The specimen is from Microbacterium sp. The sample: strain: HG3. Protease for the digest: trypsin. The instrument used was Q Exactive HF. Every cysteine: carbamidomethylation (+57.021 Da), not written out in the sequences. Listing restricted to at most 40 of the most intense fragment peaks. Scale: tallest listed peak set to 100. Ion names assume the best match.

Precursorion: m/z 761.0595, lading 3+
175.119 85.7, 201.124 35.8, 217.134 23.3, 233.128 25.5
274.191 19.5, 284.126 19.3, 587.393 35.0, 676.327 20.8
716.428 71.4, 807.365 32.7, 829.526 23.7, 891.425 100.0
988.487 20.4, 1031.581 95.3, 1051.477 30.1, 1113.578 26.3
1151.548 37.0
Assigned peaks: 175.119 [y1 +R], 274.191 [y2 +V], 587.393 [y5 +SLL], 716.428 [y6 +Q[Deamidated]], 829.526 [y7 +L], 1031.581 [y9 +DS], 891.425 [b8], 988.487 [b9 +P], 1151.548 [b10 +Y], 201.124 [internal-SL]
Potential peptides:
1. KANLDFSDPYVDSLQ[Deamidated]SLLVR, probability 45%
2. KANIDFSDPYVDSLQ[Deamidated]SLLVR, probability 45%
Observed mass: 2280.157 Da